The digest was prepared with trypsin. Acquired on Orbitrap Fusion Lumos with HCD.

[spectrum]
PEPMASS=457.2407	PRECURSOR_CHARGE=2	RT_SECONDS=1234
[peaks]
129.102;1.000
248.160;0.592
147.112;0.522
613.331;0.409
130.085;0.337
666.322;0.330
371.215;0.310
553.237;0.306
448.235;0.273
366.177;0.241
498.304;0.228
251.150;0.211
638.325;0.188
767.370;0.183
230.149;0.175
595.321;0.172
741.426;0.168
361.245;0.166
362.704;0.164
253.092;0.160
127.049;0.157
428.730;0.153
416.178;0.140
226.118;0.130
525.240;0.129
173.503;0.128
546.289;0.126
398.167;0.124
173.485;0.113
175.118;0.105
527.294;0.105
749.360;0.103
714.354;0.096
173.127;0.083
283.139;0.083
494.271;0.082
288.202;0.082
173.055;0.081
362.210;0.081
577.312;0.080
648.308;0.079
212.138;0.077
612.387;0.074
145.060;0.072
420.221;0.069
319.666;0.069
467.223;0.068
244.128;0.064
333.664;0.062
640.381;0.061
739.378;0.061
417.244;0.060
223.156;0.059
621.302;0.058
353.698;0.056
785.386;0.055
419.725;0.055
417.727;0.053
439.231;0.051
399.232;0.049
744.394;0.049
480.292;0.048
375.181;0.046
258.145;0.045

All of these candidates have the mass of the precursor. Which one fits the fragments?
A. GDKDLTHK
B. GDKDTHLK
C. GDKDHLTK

Answer: C
Matched ions (b and y): 9 for A, 9 for B and 14 for C.

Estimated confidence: 99%
Interpreted peaks: 147.112 -> y1, 248.160 -> y2, 361.245 -> y3, 498.304 -> y4, 613.331 -> y5, 741.426 -> y6, 371.215 -> y6²⁺, 428.730 -> y7²⁺, 173.055 -> b2, 416.178 -> b4, 553.237 -> b5, 666.322 -> b6, 333.664 -> b6²⁺, 767.370 -> b7, 129.102 -> y1-H2O, 130.085 -> y1-NH3, 230.149 -> y2-H2O, 480.292 -> y4-H2O, 595.321 -> y5-H2O, 362.210 -> y6-H2O²⁺, 362.704 -> y6-NH3²⁺, 419.725 -> y7-H2O²⁺, 420.221 -> y7-NH3²⁺, 283.139 -> b3-H2O, 398.167 -> b4-H2O, 648.308 -> b6-H2O, 749.360 -> b7-H2O, 375.181 -> b7-H2O²⁺, 145.060 -> a2, 525.240 -> a5, 638.325 -> a6, 739.378 -> a7, 448.235 -> precursor-H2O²⁺, 223.156 -> int(HL-CO), 244.128 -> int(DK), 251.150 -> int(HL), 253.092 -> int(DH), 366.177 -> int(DHL), 467.223 -> int(DHLT), 494.271 -> int(KDHL)